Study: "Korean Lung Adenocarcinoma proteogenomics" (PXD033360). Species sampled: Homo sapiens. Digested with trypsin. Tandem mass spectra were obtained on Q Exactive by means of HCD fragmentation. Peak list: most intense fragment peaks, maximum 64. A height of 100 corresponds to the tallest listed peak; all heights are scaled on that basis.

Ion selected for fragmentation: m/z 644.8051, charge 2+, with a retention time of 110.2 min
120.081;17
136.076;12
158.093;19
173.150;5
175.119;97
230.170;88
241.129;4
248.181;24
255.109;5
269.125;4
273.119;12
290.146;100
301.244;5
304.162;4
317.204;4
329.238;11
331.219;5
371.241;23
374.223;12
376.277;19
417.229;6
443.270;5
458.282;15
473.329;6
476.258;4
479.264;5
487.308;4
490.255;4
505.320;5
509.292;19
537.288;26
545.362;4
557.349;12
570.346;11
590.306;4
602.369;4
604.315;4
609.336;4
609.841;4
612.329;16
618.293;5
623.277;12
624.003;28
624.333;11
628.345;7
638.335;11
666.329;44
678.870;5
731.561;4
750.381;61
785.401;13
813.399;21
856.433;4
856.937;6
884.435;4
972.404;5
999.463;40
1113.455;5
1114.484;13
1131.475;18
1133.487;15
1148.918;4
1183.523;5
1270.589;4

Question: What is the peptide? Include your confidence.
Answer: (+229.16)-SGYEFADDR
Assignment confidence: confident, 99%
Next best: nothing close

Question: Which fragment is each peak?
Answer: 290.146 (y2); 175.119 (y1); 230.170 (whole tag); 666.329 (b4); 999.463 (b7); 537.288 (b3); 813.399 (b5); 509.292 (a3); 158.093 (y1-NH3); 120.081 (imm F); 785.401 (a5); 1114.484 (b8); 374.223 (b2); 273.119 (y2-NH3); 136.076 (imm Y); 623.277 (y5); 638.335 (a4); 972.404 (y8); 884.435 (b6); 317.204 (b1)